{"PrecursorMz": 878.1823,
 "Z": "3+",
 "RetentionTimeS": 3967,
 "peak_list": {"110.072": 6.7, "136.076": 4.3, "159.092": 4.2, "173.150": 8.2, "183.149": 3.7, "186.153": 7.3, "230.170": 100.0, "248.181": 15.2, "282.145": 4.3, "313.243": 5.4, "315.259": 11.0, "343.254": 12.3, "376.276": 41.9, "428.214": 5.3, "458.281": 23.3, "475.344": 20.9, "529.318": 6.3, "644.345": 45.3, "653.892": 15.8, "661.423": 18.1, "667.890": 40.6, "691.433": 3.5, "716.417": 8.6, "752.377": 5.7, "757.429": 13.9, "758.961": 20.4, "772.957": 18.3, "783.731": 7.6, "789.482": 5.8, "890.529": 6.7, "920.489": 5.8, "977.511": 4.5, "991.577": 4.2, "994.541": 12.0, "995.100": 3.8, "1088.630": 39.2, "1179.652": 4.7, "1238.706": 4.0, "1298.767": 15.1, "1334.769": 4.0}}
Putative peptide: (+229.16)-IDADIYGK(+229.16)PIPTTQWVK(+229.16) (0.99)
PTMs: a TMT 6/10/11-plex tag on the N-terminus, a TMT 6/10/11-plex tag on K8 and a TMT 6/10/11-plex tag on K17 | Elemental formula: C115[13C]12H201N24[15N]3O32 | Theoretical neutral mass: 2631.5245 Da | Mass error: +0.2 ppm | Explained intensity: 79% | Taxon: Mus musculus
Fragment ions:
m/z 376.276: y1
m/z 475.344: y2
m/z 661.423: y3
m/z 789.482: y4
m/z 890.529: y5
m/z 991.577: y6
m/z 1088.630: y7
m/z 1298.767: y9
m/z 995.100: y13^2+
m/z 343.254: b1
m/z 458.281: b2
m/z 529.318: b3
m/z 644.345: b4
m/z 757.429: b5
m/z 920.489: b6
m/z 977.511: b7
m/z 1334.769: b8
m/z 667.890: b8^2+
m/z 716.417: b9^2+
m/z 772.957: b10^2+
m/z 315.259: a1
m/z 428.214: internal PTTQ
m/z 691.433: internal IYGK(+229.16)
m/z 136.076: Imm-Y
m/z 159.092: Imm-W
m/z 230.170: cleaved tag

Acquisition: The sample is from Mus musculus. The study examines how protein isoform usage in the mouse heart changes with age and with isoproterenol-induced pathological hypertrophy, compared with the fetal gene program. Adult and aged mice of both sexes received saline or isoproterenol by osmotic pump for 7 or 14 days. Left ventricle proteomes were multiplexed with TMT 10-plex. The proteins were cleaved with trypsin. Note that the data were acquired on Q Exactive with HCD fragmentation.